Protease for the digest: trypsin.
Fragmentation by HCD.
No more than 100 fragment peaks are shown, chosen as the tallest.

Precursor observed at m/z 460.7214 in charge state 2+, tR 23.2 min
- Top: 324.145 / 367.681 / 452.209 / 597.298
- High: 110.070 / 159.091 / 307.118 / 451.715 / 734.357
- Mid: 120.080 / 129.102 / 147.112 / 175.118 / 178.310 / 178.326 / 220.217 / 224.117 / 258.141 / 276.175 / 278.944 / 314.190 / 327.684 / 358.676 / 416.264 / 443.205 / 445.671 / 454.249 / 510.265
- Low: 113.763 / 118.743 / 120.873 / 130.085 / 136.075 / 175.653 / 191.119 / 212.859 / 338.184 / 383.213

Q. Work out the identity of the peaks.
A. y(1) +R at 175.12 | y(2) +Y at 338.18 | y(4) +AT at 510.27 | y(5) +S at 597.30 | y(6) +H at 734.36 | y(6) 2+ at 367.68 | b(2) +WH at 324.15 | y(6)-H2O 2+ at 358.68 | parent-H2O 2+ at 451.72 | parent-NH3 2+ at 452.21 | imm(H) at 110.07 | imm(Y) at 136.08 | imm(W) at 159.09

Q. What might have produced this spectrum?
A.
1. WHSATYR | 98%

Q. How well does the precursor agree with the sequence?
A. Theoretical m/z = 460.7223, thus error = -2.0 ppm.